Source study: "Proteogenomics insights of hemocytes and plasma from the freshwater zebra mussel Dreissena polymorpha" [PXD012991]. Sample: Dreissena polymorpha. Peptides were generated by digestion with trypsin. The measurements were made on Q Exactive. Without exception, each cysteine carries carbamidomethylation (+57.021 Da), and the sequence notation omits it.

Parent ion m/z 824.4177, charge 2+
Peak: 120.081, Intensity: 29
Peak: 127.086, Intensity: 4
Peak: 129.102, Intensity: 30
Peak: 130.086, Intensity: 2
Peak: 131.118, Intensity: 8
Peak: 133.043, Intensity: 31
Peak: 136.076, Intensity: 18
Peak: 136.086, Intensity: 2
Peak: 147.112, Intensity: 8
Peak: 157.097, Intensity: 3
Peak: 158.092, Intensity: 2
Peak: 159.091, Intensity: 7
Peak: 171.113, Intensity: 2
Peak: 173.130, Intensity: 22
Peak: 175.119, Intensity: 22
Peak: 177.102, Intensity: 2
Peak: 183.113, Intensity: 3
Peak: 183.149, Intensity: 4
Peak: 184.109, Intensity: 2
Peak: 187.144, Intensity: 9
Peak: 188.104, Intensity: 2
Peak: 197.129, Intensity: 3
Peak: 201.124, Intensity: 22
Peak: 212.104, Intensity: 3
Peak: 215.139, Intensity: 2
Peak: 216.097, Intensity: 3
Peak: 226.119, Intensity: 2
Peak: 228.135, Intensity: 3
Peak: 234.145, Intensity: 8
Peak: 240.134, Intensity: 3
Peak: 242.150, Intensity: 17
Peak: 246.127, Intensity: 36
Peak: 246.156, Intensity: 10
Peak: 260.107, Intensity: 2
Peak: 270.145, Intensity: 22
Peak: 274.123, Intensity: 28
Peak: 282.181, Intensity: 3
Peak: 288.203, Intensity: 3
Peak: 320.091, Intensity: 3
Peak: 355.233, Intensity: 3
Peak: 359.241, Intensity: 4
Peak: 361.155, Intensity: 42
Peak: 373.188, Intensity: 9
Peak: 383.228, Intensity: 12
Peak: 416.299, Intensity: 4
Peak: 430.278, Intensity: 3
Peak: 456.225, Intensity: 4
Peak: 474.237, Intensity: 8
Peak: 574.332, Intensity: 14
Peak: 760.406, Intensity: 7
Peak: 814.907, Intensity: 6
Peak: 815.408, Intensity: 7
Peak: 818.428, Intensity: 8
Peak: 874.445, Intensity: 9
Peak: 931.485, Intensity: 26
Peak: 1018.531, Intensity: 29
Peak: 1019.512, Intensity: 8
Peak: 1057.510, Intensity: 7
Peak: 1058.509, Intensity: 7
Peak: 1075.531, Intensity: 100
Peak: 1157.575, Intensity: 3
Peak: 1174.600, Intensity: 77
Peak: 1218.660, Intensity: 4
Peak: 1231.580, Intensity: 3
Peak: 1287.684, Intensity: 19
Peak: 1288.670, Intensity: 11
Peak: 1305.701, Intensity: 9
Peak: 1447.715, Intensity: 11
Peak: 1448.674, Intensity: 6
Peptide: TVCIVGSGNWGSAIAR (prob. 99%)
Calculated monoisotopic mass: 1646.8199 Da; Explained intensity: 64%; Backbone bonds with an ion: 10 of 15; Species: Dreissena polymorpha; Order not fixed by the main ion series: T1-V2, G6-N9, G11-S12
Marked peaks: 175.119 y1, 246.156 y2, 359.241 y3, 430.278 y4, 574.332 y6, 760.406 y7, 1075.531 y11, 1174.600 y12, 1287.684 y13, 1447.715 y14, 201.124 b2, 361.155 b3, 474.237 b4, 158.092 y1-17, 1057.510 y11-18, 1058.509 y11-17, 1157.575 y12-17, 183.113 b2-18, 456.225 b4-18, 173.130 a2, 815.408 parent-18(2+), 129.102 internal VG-28, 157.097 internal VG, 216.097 internal GSA, 246.127 internal CI-28, 260.107 internal VC, 274.123 internal CI, 373.188 internal VCI, 133.043 Imm-C(cam), 159.091 Imm-W